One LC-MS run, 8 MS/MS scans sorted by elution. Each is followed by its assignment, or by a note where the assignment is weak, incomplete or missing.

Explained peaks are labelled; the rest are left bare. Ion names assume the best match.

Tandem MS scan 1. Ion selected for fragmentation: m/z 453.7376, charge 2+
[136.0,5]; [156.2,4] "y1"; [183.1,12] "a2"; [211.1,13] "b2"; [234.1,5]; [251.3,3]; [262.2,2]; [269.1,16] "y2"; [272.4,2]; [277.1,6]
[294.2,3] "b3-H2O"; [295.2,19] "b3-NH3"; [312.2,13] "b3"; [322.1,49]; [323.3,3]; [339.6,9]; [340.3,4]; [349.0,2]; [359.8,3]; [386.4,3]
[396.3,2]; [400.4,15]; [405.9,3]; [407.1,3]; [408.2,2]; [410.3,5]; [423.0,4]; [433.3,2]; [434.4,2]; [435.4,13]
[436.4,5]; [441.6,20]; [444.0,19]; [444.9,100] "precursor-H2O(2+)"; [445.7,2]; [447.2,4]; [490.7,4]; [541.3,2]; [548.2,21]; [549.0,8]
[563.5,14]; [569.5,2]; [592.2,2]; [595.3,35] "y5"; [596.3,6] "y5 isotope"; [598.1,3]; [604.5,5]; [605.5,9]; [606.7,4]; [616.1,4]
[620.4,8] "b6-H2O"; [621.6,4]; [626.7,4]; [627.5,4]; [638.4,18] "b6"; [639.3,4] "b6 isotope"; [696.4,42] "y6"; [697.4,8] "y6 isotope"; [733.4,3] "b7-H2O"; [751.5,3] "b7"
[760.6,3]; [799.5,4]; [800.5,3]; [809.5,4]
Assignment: PLTPNDIH
How sure: confident

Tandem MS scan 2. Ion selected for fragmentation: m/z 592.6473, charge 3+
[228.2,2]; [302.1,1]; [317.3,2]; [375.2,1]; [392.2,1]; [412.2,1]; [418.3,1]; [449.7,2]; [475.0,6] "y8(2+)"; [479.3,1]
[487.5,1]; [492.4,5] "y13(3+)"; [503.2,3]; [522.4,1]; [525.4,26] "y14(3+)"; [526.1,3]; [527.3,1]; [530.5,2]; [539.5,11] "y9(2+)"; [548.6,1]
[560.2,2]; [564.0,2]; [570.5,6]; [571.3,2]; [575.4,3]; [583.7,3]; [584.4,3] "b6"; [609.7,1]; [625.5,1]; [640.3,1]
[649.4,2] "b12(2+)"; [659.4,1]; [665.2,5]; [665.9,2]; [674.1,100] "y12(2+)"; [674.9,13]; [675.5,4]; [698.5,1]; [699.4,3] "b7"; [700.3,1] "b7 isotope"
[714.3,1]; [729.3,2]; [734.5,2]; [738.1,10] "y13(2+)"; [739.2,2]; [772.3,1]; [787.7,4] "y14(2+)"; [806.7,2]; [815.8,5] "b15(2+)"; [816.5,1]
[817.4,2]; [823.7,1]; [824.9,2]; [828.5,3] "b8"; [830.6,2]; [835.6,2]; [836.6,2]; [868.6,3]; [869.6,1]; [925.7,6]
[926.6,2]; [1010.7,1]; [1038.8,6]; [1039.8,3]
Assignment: SDVKPGDELTVRFGQK
How sure: confident

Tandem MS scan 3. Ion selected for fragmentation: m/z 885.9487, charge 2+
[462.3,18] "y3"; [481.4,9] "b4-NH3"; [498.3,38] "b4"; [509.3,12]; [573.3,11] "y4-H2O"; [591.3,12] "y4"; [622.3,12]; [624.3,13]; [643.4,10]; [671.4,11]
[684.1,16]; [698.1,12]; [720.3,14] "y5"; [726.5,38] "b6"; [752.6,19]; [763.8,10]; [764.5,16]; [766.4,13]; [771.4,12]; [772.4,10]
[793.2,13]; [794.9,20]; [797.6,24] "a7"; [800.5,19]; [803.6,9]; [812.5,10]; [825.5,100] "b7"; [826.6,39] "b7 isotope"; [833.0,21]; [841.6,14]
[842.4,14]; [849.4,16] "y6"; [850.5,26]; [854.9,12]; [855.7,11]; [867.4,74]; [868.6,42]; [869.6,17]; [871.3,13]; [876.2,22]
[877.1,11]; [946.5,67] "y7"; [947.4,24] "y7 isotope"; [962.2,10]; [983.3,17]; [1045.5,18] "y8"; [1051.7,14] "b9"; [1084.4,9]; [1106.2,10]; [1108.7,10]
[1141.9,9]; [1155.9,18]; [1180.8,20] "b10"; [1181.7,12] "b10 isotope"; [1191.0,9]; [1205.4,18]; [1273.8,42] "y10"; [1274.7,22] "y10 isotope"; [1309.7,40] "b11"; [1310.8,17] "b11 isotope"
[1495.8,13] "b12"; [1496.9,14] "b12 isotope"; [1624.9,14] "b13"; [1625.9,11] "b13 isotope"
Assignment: RILDVQ[+0.9840]VPEEEWEK
How sure: probable

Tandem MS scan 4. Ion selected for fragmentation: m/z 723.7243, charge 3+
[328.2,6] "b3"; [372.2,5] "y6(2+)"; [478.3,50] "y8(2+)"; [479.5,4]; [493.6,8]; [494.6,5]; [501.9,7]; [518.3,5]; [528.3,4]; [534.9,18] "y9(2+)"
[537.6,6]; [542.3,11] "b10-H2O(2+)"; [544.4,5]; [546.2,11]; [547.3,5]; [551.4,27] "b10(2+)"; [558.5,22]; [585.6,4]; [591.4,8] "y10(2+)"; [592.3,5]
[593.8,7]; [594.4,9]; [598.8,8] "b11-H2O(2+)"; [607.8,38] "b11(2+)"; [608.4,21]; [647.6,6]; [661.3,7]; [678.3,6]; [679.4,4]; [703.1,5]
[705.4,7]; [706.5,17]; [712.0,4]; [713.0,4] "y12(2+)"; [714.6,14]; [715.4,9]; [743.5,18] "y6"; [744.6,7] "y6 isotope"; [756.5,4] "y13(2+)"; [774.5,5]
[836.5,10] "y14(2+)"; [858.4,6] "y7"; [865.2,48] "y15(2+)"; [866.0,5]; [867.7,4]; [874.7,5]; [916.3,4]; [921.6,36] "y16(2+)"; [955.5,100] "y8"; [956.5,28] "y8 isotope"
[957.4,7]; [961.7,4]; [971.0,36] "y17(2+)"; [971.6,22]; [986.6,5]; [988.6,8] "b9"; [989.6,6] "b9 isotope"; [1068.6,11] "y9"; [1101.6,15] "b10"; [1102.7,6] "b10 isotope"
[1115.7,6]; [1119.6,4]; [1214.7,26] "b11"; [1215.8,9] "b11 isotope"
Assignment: VEVIGC[+57.0215]SRSLLPDPVE[+57.0215]TLK
How sure: likely

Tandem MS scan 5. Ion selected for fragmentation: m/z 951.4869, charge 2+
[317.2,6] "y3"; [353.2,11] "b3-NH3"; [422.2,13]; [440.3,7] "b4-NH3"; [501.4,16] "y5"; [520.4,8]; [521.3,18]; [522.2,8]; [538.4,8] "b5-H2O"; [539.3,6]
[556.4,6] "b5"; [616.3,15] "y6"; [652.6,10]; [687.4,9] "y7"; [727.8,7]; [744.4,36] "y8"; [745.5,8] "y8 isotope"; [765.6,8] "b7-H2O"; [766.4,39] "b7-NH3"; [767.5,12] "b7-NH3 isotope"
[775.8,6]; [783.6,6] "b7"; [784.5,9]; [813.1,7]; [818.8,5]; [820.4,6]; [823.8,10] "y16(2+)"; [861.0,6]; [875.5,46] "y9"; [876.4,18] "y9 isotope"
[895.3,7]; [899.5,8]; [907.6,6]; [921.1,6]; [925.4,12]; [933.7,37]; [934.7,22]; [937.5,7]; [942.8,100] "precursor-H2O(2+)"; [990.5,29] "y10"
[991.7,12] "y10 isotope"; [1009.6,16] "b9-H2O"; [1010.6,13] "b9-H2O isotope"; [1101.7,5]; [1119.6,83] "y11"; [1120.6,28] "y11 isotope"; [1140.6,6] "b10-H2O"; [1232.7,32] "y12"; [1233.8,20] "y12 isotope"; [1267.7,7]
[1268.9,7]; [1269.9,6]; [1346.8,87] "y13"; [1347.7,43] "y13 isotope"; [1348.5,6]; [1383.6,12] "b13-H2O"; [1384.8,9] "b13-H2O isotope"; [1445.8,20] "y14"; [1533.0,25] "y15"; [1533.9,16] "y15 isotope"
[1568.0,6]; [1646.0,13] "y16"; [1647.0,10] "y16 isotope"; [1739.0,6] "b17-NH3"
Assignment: QQISVNIEDMGADALGIK
How sure: confident

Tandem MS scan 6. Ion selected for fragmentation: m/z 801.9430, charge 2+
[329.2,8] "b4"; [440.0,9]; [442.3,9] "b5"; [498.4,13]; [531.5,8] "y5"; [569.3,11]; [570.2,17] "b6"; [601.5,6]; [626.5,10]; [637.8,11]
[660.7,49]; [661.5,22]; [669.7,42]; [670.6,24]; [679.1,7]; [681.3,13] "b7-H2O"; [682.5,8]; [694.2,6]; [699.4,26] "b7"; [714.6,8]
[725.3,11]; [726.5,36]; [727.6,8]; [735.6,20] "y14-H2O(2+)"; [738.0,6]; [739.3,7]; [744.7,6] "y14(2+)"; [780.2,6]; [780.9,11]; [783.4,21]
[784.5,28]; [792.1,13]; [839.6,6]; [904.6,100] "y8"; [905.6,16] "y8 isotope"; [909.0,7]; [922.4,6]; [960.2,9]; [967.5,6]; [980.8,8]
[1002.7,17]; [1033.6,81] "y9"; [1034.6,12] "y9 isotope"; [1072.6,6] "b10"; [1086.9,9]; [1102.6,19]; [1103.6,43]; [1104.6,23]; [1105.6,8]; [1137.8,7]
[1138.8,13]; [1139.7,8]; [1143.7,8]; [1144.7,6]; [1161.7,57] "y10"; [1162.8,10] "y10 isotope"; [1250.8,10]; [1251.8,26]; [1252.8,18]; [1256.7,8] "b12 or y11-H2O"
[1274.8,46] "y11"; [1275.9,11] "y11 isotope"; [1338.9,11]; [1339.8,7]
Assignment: N[+0.9840]GGVLQQ[+0.9840]PLYALTVK
How sure: probable

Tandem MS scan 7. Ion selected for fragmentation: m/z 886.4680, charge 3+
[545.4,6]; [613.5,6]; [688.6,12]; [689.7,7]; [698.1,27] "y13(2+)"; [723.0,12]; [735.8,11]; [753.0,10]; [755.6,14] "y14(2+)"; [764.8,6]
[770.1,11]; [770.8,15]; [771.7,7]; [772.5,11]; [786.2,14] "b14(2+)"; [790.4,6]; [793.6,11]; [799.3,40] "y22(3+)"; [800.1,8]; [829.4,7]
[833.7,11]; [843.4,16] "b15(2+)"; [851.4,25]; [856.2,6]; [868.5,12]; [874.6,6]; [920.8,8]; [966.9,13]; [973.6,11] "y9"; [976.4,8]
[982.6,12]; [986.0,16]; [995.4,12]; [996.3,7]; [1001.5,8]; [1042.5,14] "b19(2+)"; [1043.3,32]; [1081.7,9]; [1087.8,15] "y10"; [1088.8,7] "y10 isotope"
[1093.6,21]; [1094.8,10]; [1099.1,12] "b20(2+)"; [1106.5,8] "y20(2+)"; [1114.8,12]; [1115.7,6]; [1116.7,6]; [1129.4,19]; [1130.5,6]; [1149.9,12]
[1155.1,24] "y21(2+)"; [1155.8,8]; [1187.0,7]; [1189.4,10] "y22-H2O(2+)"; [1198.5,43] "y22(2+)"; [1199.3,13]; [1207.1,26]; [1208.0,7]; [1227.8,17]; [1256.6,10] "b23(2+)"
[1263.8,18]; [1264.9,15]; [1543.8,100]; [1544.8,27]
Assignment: YVSPFLGRLDDIGHNGLDLISEVK
How sure: confident

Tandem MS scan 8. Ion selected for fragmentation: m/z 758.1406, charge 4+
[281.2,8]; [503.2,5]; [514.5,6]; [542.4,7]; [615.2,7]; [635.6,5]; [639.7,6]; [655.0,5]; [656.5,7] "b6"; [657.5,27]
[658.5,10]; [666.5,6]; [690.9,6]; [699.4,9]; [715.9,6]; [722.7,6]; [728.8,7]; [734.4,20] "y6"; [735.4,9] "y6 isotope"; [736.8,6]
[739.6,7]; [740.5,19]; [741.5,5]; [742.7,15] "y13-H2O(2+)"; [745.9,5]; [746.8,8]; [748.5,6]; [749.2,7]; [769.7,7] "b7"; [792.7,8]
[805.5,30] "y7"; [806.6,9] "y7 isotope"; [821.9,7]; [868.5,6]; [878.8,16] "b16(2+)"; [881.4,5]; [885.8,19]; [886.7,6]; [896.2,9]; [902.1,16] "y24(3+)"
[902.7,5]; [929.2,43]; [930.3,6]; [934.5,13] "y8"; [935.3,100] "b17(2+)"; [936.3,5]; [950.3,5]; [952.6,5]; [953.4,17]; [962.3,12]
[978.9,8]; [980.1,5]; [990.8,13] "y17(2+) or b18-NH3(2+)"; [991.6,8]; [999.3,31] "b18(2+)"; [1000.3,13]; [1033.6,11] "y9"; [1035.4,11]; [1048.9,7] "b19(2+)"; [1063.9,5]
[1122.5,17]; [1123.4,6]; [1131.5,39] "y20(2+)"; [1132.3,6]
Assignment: NIVTDLLPALDSFERALQVEADNEQTK
How sure: probable

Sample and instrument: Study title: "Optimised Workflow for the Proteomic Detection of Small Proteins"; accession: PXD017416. In terms of species, the sample is from Bacillus subtilis subsp. subtilis str. 168. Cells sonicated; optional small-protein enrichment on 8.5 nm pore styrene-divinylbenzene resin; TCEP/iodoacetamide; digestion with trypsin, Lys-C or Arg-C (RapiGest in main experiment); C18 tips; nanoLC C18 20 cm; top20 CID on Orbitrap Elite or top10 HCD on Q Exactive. Experimental condition: strain: 168 trp+; material: cells (intracellular proteins); extract: Lys-C digest; method: LTQ Orbitrap Elite, CID. Enzymatic digestion was performed using trypsin. MS2 fragmentation method: CID. MS2 resolution: low (0.5 m/z tolerance).